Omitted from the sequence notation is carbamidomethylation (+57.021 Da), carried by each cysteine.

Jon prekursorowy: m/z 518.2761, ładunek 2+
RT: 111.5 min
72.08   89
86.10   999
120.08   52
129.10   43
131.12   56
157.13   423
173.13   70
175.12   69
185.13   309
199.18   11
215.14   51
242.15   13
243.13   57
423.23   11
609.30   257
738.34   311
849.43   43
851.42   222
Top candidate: ALIEGEFTR
Conf.: 99%
Mods: none; Molecular formula: C46H74N12O15; Calculated mass: 1034.5397 Da; Precursor mass error: -1.9 ppm; Share of listed intensity explained: 89%; Source protein: Tellurite resistance TerB family protein (PP_1487, Q88MT1); Protein positions: 136-144; Taxon: Pseudomonas putida; Observed mass: 1034.538 Da
Peaks accounted for: 86.10: imm. L/I, 157.13: a2, 738.34: y6, 185.13: b2, 609.30: y5, 851.42: y7, 175.12: y1, 243.13: internal IE, 120.08: imm. F, 215.14: internal IE-CO, 423.23: y3

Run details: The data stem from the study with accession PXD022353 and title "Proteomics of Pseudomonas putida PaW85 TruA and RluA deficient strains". Species: Pseudomonas putida KT2440. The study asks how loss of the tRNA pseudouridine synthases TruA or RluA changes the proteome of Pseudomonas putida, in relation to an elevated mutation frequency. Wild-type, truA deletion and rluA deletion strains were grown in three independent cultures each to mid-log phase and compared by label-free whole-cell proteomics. The sample: strain: PaW85 (KT2440 isogenic); material: whole cells; genotype: rluA deletion; medium: M9 glucose + casamino acids; time: mid-log phase. Proteins were subjected to digestion with trypsin. Data were collected on LTQ Orbitrap XL.